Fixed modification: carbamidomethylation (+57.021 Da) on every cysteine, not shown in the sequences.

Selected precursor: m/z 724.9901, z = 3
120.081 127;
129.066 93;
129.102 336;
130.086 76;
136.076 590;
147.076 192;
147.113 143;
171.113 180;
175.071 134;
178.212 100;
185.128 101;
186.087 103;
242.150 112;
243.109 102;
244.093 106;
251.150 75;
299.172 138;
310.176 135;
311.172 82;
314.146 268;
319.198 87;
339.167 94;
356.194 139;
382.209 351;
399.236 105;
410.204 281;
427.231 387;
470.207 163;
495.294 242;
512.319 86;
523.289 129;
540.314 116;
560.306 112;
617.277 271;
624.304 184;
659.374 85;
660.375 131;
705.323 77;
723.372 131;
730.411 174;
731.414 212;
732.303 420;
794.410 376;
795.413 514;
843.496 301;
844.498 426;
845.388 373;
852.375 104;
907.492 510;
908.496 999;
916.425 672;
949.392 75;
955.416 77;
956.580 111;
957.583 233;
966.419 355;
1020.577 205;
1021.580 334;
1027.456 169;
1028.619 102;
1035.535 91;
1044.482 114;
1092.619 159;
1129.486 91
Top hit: SSSADKFENYQALDFCYK (0.99)
Modified residues: only the fixed ones | Elemental formula: C96H137N23O33S | Precursor error: +0.7 ppm | Bond coverage: 11 of 17 | Precursor neutral mass: 2171.948 Da
Peaks accounted for: Imm-F at 120.081, y1-H2O at 129.102, y1-NH3 at 130.086, Imm-Y at 136.076, a2 at 147.076, y1 at 147.113, b2 at 175.071, b3-H2O at 244.093, y2 at 310.176, y3 at 470.207, y4 at 617.277, b7-H2O at 705.323, y5 at 732.303, y6 at 845.388, b8 at 852.375, y7 at 916.425, b9-NH3 at 949.392, b9 at 966.419, y8-NH3 at 1027.456, y8 at 1044.482, b10 at 1129.486

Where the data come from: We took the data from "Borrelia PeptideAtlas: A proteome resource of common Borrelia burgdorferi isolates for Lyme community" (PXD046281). Sample organism: Borreliella burgdorferi. Conditions of this sample: run type: fraction series; strain: B31-5A4; extract: total proteome, high pH reversed-phase fractionation; fraction: fraction 1.